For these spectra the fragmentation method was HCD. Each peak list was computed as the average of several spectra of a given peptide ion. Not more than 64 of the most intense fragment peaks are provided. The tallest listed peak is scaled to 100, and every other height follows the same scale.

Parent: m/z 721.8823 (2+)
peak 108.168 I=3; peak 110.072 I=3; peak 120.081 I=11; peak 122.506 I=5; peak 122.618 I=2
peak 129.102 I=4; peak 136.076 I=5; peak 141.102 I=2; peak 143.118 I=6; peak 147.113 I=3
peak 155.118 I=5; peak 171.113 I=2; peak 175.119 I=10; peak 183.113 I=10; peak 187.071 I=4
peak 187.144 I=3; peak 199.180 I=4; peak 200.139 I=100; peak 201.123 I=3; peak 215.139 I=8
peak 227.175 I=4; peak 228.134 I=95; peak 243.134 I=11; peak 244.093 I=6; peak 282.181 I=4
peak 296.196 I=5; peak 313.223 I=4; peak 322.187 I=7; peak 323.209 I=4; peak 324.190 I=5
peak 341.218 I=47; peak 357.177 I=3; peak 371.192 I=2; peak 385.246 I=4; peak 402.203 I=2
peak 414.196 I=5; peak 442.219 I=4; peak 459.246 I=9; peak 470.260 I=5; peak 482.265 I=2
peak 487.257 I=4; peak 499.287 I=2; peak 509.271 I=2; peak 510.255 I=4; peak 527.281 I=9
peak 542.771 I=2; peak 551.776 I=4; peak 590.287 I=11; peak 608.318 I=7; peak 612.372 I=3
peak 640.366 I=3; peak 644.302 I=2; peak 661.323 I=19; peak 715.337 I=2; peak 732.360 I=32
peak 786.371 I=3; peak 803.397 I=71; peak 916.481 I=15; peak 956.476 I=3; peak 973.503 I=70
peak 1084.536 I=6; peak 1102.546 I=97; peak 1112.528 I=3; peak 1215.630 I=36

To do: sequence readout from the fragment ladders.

Given a precursor m/z of 721.8823 and a charge of 2+, the neutral mass equals 1441.750 Da.

For the y series, read from the C-terminus and start from water plus a proton (19.018):
y1 175.119: +156.101 = R
y2 322.187: +147.068 = F
y3 459.246: +137.059 = H
y4 590.287: +131.041 = M
y5 661.323: +71.036 = A
y6 732.360: +71.037 = A
y7 803.397: +71.037 = A
y8 916.481: +113.084 = L/I
y9 973.503: +57.022 = G
y10 1102.546: +129.043 = E
y11 1215.630: +113.084 = L/I
Last y ion to whole peptide (MH+): 227.13 = a mass that would fit A + R, or L/I + N, or Q + V

b ladder from the N-terminus, baseline proton = 1.007:
b2 228.134: +227.127 = a mass that would fit A + R, or L/I + N, or Q + V
b3 341.218: +113.084 = L/I
b4 470.260: +129.042 = E
b5 527.281: +57.021 = G
b6 640.366: +113.085 = L/I

Together the steps give <gap 227.127>LEGLAAAMHFR, with each open stretch written as its mass. Any L could be I.

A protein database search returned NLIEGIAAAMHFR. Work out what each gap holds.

NL weighs 227.127, for the gap of 227.127.
The peptide's calculated mass is 1441.750 Da.

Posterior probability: 99%
Identified fragments: 200.139 a2; 1102.546 y10; 228.134 b2; 803.397 y7; 973.503 y9; 341.218 b3; 1215.630 y11; 732.360 y6; 661.323 y5; 916.481 y8; 243.134 internal IE; 120.081 immonium F; 590.287 y4; 175.119 y1; 459.246 y3; 527.281 b5; 215.139 internal IE-CO; 322.187 y2; 608.318 y11 2+; 1084.536 y10-H2O; 143.118 internal GI-CO; 324.190 b3-NH3; 470.260 b4; 510.255 b5-NH3; 323.209 b3-H2O; 551.776 y10 2+; 199.180 internal LI-CO; 313.223 a3; 187.071 internal EG; 487.257 y9 2+; 227.175 internal LI; 442.219 y3-NH3; 956.476 y9-NH3; 786.371 y7-NH3; 612.372 a6; 110.072 immonium H; 640.366 b6; 542.771 y10-H2O 2+; 499.287 a5; 171.113 internal GI; 715.337 y6-NH3; 402.203 y7 2+; 371.192 internal EGIA; 509.271 b5-H2O; 644.302 y5-NH3